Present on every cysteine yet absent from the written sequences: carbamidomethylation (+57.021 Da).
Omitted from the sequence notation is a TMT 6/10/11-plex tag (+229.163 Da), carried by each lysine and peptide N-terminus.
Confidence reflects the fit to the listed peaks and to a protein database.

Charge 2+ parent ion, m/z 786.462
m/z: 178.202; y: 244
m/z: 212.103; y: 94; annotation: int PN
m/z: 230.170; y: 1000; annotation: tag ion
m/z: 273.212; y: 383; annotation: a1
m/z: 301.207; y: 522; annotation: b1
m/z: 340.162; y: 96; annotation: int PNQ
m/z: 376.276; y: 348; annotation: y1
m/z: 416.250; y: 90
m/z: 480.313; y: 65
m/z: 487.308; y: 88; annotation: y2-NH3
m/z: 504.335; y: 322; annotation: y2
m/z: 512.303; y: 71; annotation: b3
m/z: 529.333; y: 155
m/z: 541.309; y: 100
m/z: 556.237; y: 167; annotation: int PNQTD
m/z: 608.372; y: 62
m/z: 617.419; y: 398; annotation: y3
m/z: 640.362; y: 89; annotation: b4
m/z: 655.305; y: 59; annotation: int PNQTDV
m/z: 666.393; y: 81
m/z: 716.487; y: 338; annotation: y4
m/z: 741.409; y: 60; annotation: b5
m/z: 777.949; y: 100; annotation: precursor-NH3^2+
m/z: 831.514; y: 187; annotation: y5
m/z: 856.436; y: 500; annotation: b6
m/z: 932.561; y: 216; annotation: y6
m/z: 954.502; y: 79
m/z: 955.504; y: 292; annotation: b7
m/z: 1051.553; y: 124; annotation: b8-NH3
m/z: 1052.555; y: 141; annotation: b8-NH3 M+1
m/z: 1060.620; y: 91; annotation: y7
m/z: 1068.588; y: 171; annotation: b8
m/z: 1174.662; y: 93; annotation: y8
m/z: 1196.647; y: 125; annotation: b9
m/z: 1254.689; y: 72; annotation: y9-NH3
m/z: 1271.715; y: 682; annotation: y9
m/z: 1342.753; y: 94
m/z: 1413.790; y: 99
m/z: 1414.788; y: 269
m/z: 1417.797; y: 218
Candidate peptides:
* APNQTDVLQK (99%)
Molecular formula: C63[13C]8H120N16[15N]2O21
Intensity explained: 81%
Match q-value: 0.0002
Precursor neutral mass: 1570.909 Da
Residues whose order the peaks leave open: none

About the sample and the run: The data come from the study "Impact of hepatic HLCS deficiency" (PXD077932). Species of origin: Mus musculus. Proteolysis was carried out with trypsin. Acquisition: HCD on Orbitrap Fusion Lumos.